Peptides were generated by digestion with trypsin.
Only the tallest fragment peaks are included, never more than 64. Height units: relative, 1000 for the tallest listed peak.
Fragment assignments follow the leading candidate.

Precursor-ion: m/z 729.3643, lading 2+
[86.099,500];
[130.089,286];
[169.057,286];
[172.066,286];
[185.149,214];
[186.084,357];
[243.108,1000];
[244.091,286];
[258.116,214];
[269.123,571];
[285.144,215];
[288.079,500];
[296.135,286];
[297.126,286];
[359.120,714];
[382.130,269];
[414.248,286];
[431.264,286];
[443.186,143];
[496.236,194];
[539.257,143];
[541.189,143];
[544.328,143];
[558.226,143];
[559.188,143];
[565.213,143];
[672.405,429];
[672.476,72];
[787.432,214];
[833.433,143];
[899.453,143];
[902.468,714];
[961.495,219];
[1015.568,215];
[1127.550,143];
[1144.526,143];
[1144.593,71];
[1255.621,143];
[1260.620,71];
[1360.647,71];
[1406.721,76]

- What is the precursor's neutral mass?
  It is 1456.714 Da, since (m/z − 1.00728) × 2 gives that value.

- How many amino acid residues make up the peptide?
  15 residues in total.

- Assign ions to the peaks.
  y4 at 431.264, y5 +I at 544.328, y7 +GA at 672.405, y8 +D at 787.432, y9 +D at 902.468, y10 +I at 1015.568, y11 +E at 1144.593, b2 +AN at 186.084, b3 +G at 243.108, b5 +AE at 443.186, y1-NH3 at 130.089, y4-NH3 at 414.248, y11-NH3 at 1127.550, y13-NH3 at 1255.621, b2-NH3 at 169.057, b4-H2O at 296.135, b4-NH3 at 297.126, b6-NH3 at 539.257, int(DGA) at 244.091, int(DDG) at 288.079, int(DDGA) at 359.120, immonium L/I at 86.099

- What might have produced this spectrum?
  ANGAEIDDGAINGIK (prob. 0.99)

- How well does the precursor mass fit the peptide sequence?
  The expected m/z is 729.3652, making the error -1.2 ppm.